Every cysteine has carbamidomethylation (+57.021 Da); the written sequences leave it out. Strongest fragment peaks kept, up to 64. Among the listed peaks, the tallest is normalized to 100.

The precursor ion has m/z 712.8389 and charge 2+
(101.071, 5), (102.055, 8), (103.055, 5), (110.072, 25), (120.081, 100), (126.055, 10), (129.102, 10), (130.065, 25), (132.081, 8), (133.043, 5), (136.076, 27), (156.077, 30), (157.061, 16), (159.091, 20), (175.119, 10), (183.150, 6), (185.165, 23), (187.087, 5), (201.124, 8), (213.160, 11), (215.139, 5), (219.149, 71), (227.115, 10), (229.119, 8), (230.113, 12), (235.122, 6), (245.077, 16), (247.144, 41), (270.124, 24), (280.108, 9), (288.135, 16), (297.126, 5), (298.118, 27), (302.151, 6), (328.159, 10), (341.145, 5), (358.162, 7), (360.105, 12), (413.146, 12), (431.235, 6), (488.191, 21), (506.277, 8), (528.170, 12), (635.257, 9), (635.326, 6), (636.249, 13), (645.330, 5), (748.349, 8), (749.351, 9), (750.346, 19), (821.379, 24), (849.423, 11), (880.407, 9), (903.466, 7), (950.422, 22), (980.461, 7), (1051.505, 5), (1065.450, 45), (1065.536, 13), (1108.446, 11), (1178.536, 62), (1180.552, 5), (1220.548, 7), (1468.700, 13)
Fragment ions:
175.119	y1 +R
506.277	y4 +MLS
635.326	y5 +E
750.346	y6 +D
821.379	y7 +A
950.422	y8 +E
1065.450	y9 +D
1178.536	y10 +L
247.144	b2 +FV
219.149	a2
185.165	int VL-CO
201.124	int LS
213.160	int VL
229.119	int LD
245.077	int DE
358.162	int LDE
102.055	Imm-E
120.081	Imm-F
Candidates:
1. FVLDEADEMLSR 99%
Mass error: -1.5 ppm
Matched intensity: 48%
Backbone bonds with an ion: 8 of 11
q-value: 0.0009
Protein's organism: Nematostella vectensis

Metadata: The sample was obtained from Nematostella vectensis. Proteolysis was carried out with trypsin. MS/MS acquired on Q Exactive. Note that fragments of known charge are reported as if singly charged.